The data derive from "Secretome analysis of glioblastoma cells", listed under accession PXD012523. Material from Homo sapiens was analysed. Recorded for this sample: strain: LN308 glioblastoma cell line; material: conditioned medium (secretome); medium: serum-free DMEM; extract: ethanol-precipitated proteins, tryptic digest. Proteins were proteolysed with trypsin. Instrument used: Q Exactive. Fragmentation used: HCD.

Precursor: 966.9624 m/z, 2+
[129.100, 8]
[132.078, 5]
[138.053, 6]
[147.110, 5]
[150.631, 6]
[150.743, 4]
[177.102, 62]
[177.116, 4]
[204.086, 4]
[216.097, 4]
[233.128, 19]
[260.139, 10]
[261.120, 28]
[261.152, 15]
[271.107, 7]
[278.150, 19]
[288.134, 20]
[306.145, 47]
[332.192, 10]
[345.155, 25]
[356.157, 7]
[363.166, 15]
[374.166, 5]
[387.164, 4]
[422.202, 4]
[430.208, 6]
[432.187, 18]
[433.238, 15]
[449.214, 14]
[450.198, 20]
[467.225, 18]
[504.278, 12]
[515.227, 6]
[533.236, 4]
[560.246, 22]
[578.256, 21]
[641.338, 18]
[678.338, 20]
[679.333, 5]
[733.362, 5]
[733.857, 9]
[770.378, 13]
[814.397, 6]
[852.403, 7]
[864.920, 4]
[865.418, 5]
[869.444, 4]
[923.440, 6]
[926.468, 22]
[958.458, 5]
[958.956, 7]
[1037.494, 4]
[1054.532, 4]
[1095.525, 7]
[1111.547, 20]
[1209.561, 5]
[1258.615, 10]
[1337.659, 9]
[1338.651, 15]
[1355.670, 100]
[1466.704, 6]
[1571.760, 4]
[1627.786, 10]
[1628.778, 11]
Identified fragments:
- y1 +K, 147.110
- y2 +N, 261.152
- y3 +A, 332.192
- y4 +T, 433.238
- y5 +A, 504.278
- y6 +H, 641.338
- y7 +E, 770.378
- y8 +V, 869.444
- y9 +G, 926.468
- y10 +Q, 1054.532
- y11 +G, 1111.547
- y12 +F, 1258.615
- y13 +P, 1355.670
- y13²⁺, 678.338
- y16 +GSQ, 1627.786
- y16²⁺, 814.397
- y17²⁺ +T, 864.920
- b2 +[+57.0215]-FT, 306.145
- b3 +G, 363.166
- b4 +S, 450.198
- b5 +Q, 578.256
- y10-NH3, 1037.494
- y13-H2O, 1337.659
- y13-NH3, 1338.651
- y14-NH3, 1466.704
- y14-H2O²⁺, 733.362
- y14-NH3²⁺, 733.857
- b2-H2O, 288.134
- b3-H2O, 345.155
- b4-H2O, 432.187
- b5-H2O, 560.246
- a1, 177.102
- a2, 278.150
- a4, 422.202
- precursor-NH3²⁺, 958.458
- int. SQ, 216.097
- int. TGSQ, 374.166
- int. QPFG, 430.208
- y17²⁺ M+1, 865.418
- precursor-NH3²⁺ M+1, 958.956
- y16 M+1, 1628.778
Ranked matches:
1) [+57.0215]-FTGSQPFGQGVEHATANK (0.85)
Modified residues: carbamidomethylation on the N-terminus
Formula: C84H125N25O28
Monoisotopic mass: 1931.9126 Da
Error: -1.2 ppm
Bond coverage: 17 of 17
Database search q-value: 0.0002
From protein: Thrombospondin-1 (THBS1, P07996)
Residues: 624-641
Order not fixed by the main ion series: none